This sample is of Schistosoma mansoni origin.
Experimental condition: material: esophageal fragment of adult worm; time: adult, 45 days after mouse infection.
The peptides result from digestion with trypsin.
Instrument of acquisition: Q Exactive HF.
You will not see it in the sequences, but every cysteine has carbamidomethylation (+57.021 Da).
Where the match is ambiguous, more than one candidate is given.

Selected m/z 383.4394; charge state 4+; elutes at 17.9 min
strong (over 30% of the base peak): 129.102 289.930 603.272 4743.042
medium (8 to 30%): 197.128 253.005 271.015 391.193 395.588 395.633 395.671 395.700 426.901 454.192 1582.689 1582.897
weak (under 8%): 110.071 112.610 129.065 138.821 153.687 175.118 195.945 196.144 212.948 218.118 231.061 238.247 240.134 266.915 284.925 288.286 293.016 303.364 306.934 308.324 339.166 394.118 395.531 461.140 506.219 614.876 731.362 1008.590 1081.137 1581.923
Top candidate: QLDDAEKKPDSER
Conf.: probable
Competing matches: nothing close
Mods: none | Formula: C62H103N19O26 | Calculated monoisotopic mass: 1529.7322 Da | Error: -2.4 ppm | Bonds covered: 5 of 12 | Residues the ladder does not order: Q1-K7, S11-E12
Matched peaks: 175.118 y_1, 339.166 b_3-H2O, 391.193 y_3, 454.192 b_4-H2O, 506.219 y_4, 603.272 y_5, 731.362 y_6